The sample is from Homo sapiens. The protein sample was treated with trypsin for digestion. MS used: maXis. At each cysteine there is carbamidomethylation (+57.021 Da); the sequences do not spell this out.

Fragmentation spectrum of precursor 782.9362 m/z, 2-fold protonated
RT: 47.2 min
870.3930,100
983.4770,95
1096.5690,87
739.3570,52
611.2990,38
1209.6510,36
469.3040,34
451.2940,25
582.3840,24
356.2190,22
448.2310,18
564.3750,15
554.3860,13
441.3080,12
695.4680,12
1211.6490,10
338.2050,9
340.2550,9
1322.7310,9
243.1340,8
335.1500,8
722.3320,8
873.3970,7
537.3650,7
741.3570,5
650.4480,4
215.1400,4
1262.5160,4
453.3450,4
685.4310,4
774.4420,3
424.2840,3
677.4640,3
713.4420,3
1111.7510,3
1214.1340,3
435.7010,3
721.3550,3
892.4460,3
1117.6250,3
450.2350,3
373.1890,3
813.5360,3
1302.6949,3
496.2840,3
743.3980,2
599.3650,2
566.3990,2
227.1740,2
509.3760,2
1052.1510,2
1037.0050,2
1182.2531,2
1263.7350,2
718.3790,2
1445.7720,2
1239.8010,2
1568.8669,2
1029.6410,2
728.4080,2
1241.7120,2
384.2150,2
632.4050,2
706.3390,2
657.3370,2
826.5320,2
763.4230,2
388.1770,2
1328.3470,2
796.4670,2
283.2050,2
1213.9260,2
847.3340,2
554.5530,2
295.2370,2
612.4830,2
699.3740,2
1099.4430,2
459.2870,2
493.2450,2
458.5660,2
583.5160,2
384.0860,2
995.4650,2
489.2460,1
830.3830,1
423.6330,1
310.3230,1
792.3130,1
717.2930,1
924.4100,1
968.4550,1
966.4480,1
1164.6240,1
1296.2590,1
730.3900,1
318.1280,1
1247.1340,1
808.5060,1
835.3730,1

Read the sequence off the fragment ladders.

Converting the precursor at m/z 782.9362 (2+) to neutral mass gives 1563.858 Da.

For the y series, read from the C-terminus and start from water plus a proton (19.018):
y2 335.1500: +316.1322 = possibly C(+57.02) + R (order not shown)
y3 448.2310: +113.0810 = L/I
y4 611.2990: +163.0680 = Y
y5 739.3570: +128.0580 = Q
y6 870.3930: +131.0360 = M
y7 983.4770: +113.0840 = L/I
y8 1096.5690: +113.0920 = L/I
y9 1209.6510: +113.0820 = L/I
y10 1322.7310: +113.0800 = L/I
End of the y ladder to MH+: 242.13 = possibly E + L/I, or K + N (order not shown)

The b-ion series, read from the N-terminus, with a start of 1.007 (one proton):
b2 243.1340: +242.1267 = possibly E + L/I, or K + N (order not shown)
b3 356.2190: +113.0850 = L/I
b4 469.3040: +113.0850 = L/I
b5 582.3840: +113.0800 = L/I
b6 695.4680: +113.0840 = L/I
b 1117.6250: +422.1570 = a gap of unknown composition
How far from the last b ion to MH+ minus water? 429.23 = a gap of unknown composition

Result: [gap 242.1267]LLLLMQYL[gap 316.1322], incomplete where a mass is shown. Leu and Ile weigh the same, so both are written L.

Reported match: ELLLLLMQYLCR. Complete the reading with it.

EL weighs 242.127, for the gap of 242.1267.
C(cam)R weighs 316.132, for the gap of 316.1322.
Total: 1563.852 Da calculated, 1563.858 Da from the precursor.

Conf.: confident
Peak labels: 870.3930 -> y_6; 983.4770 -> y_7; 1096.5690 -> y_8; 739.3570 -> y_5; 611.2990 -> y_4; 1209.6510 -> y_9; 469.3040 -> b_4; 451.2940 -> b_4-H2O; 582.3840 -> b_5; 356.2190 -> b_3; 448.2310 -> y_3; 564.3750 -> b_5-H2O; 441.3080 -> a_4; 695.4680 -> b_6; 338.2050 -> b_3-H2O; 1322.7310 -> y_10; 243.1340 -> b_2; 335.1500 -> y_2; 722.3320 -> y_5-NH3; 215.1400 -> a_2; 453.3450 -> LLLL internal; 677.4640 -> b_6-H2O; 435.7010 -> y_6++; 1117.6250 -> b_9; 373.1890 -> LMQ internal; 227.1740 -> LL internal; 966.4480 -> y_7-NH3; 318.1280 -> y_2-NH3; 808.5060 -> b_7-H2O